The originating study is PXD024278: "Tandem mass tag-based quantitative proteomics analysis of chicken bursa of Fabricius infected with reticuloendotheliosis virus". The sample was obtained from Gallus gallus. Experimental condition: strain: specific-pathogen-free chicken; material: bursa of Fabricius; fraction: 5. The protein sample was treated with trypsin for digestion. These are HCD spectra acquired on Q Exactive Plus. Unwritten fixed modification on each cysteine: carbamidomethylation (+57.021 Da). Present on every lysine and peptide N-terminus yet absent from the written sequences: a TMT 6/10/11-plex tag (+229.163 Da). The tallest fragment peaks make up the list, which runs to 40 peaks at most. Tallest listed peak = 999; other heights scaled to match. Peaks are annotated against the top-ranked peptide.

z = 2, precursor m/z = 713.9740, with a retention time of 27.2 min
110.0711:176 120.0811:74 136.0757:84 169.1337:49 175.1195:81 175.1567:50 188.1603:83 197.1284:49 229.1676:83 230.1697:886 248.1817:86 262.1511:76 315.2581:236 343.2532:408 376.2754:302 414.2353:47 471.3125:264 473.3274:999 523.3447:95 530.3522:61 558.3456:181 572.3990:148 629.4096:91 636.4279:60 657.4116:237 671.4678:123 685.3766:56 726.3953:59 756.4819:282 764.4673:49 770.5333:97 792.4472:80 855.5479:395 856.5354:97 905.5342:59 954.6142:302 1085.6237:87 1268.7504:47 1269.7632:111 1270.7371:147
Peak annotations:
376.2754 → y1
473.3274 → y2
572.3990 → y3
671.4678 → y4
770.5333 → y5
343.2532 → b1
471.3125 → b2
558.3456 → b3
657.4116 → b4
756.4819 → b5
855.5479 → b6
954.6142 → b7
315.2581 → a1
530.3522 → a3
169.1337 → internal-VP-CO
197.1284 → internal-VP
414.2353 → internal-QSVV
230.1697 → intact tag
Possible sequences:
1. LQSVVVVPK (confidence 0.99)
Modified residues: only the fixed ones; Elemental formula: C61[13C]8H121N13[15N]2O16; Monoisotopic mass: 1425.9325 Da; Error: +0.7 ppm; Share of listed intensity explained: 73%; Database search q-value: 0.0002; Protein match: [histone H3]-lysine(36) N-trimethyltransferase (SETD2, A0A8V1ABI1); Protein positions: 1141-1149
Further peaks fit a co-eluting peptide: IQTGYIFK [z=2] - y2 523.3447, y3 636.4279, b5 792.4472, b6 905.5342, y7 1085.6237